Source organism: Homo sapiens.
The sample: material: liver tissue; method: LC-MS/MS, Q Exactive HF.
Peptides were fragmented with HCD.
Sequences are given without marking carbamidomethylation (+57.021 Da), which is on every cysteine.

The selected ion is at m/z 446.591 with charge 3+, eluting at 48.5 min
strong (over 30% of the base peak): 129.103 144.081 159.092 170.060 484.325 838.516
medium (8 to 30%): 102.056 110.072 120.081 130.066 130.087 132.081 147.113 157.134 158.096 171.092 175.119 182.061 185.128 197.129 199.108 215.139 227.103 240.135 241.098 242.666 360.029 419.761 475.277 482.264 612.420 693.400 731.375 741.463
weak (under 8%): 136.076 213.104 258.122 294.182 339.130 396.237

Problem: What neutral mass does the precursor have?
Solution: (m/z − 1.00728) × 3 = 1336.751 Da.

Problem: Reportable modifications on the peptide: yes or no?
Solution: No, none to report.

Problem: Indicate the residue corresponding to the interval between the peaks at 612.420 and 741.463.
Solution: Here the gap is 129.043, a match for glutamate (E) with its residue mass of 129.043.

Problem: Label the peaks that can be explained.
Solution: 102.056 -> Imm-E, 159.092 -> Imm-W, 175.119 -> y1, 242.666 -> y4^2, 258.122 -> b2, 419.761 -> y7^2, 475.277 -> y8-H2O^2, 484.325 -> y4, 612.420 -> y5, 741.463 -> y6, 838.516 -> y7

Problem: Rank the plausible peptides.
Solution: WALEPEKPLVR
Match probability: 99%

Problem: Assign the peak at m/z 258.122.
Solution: The peak at m/z 258.122 comes from b2, that is, the first 2 residues (WA), charge 1+.

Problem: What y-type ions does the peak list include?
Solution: y1, y4, y5, y6 and y7.